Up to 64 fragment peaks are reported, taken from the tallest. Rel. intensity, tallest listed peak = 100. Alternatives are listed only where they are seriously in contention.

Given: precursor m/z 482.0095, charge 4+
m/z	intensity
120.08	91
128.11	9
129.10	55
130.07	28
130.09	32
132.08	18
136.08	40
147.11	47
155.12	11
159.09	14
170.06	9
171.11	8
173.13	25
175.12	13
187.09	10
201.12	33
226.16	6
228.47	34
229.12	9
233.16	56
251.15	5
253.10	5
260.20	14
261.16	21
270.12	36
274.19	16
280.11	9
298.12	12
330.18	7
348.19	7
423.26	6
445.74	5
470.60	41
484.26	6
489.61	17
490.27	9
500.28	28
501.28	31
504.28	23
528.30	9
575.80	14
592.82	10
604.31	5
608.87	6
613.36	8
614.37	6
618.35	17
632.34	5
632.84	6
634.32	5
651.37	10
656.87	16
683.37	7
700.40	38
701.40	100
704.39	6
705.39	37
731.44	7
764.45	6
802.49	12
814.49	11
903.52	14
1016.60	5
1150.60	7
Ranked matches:
* EWVTPKEFREISYLK, probability 99%
Molecular formula: C91H137N21O25
Calculated mass: 1924.0094 Da
Precursor error: -0.3 ppm
Intensity explained: 37%
Bond coverage: 8 of 14
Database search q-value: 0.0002
Protein's organism: Homo sapiens
Residues the ladder does not order: E1-V3, F8-S12
Explained peaks:
120.08	91	immonium F
128.11	9	none
129.10	55	y1-18
130.07	28	none
130.09	32	y1-17
132.08	18	none
136.08	40	immonium Y
147.11	47	y1
155.12	11	none
159.09	14	immonium W
170.06	9	none
171.11	8	none
173.13	25	none
175.12	13	none
187.09	10	none
201.12	33	none
226.16	6	none
228.47	34	none
229.12	9	none
233.16	56	none
251.15	5	none
253.10	5	none
260.20	14	y2
261.16	21	none
270.12	36	none
274.19	16	none
280.11	9	none
298.12	12	b2-18
330.18	7	none
348.19	7	none
423.26	6	y3
445.74	5	none
470.60	41	y11^3
484.26	6	internal WVTP
489.61	17	none
490.27	9	none
500.28	28	none
501.28	31	none
504.28	23	y12^3
528.30	9	y8^2
575.80	14	none
592.82	10	y9^2
604.31	5	none
608.87	6	none
613.36	8	none
614.37	6	none
618.35	17	none
632.34	5	none
632.84	6	none
634.32	5	none
651.37	10	none
656.87	16	y10^2
683.37	7	none
700.40	38	none
701.40	100	none
704.39	6	none
705.39	37	y11^2
731.44	7	none
764.45	6	none
802.49	12	none
814.49	11	none
903.52	14	none
1016.60	5	none
1150.60	7	none

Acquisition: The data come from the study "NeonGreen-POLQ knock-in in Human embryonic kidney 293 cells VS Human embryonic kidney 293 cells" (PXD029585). Sample source (organism): Homo sapiens. Recorded for this sample: strain: HEK-293T; material: nuclear extract; extract: mNeonGreen-Trap immunoprecipitation. The peptides come from proteins digested with trypsin. Fragmentation by HCD; spectra measured on Orbitrap Exploris 480.